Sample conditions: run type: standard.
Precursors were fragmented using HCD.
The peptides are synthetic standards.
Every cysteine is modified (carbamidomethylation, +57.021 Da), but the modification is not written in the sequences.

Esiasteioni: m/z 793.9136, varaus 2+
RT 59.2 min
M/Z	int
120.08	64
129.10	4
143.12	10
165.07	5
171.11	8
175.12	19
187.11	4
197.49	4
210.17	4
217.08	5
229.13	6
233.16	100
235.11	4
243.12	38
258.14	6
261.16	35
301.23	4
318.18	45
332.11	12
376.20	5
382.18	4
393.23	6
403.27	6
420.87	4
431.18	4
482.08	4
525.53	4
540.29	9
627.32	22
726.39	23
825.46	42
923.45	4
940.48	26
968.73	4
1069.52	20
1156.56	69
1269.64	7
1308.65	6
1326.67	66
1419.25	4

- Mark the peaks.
  y1 +R 175.12, y3 +FA 393.23, y4 +F 540.29, y5 +S 627.32, y6 +V 726.39, y7 +V 825.46, y8 +D 940.48, y9 +E 1069.52, y10 +S 1156.56, y11 +L 1269.64, y12 +G 1326.67, b2 +FI 261.16, b3 +G 318.18, y2-NH3 229.13, y3-NH3 376.20, y8-NH3 923.45, y12-H2O 1308.65, a2 233.16, IG-CO internal 143.12, IG internal 171.11, VS internal 187.11, SE internal 217.08, SF internal 235.11, GLS internal 258.14, SED internal 332.11, SFF internal 382.18, F immonium 120.08

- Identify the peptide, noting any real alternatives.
  1) FIGLSEDVVSFFAR, very strong, 99%

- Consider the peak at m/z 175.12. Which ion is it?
  That's y1 at m/z 175.12, in other words the last residue (R), charge 1+.

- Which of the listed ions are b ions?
  b2 and b3.

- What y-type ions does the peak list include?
  y1, y3, y4, y5, y6, y7, y8, y9, y10, y11 and y12.